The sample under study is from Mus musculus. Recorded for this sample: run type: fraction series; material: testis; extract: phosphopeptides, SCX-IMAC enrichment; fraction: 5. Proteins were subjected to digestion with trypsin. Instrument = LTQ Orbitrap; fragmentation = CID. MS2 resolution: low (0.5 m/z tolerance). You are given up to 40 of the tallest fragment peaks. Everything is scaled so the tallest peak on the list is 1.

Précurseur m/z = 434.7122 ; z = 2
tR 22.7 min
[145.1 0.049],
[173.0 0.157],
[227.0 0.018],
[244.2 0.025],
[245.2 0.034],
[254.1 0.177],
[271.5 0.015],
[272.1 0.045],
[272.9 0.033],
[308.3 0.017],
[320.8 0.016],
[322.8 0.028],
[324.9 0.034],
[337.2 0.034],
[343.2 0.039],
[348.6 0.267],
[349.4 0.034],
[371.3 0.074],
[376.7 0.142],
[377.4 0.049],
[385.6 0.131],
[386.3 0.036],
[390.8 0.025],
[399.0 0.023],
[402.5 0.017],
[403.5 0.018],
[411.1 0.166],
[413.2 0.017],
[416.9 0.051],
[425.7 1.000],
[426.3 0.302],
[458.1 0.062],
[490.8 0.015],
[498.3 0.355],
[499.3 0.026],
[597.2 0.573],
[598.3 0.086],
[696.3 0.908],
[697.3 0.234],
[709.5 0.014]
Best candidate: ATVVSS[Phospho]PK 0.99
Elemental formula: C34H62N9O15P | Monoisotopic mass: 867.4103 Da | Precursor error: -0.5 ppm | Cleavages seen: 4 of 7 | Precursor neutral mass: 867.410 Da | Stretches of unproven order: A1-T2, S6-K8
Annotated peaks:
p-H2O²⁺: 425.7
y6: 696.3
y5: 597.2
y4: 498.3
y6²⁺: 348.6
y6 M+1: 697.3
b3-H2O: 254.1
y3: 411.1
b2: 173.0
p-H3PO4²⁺: 385.6
b4: 371.3
b5: 458.1
a2: 145.1
b3: 272.1
a4: 343.2
y5-H3PO4: 499.3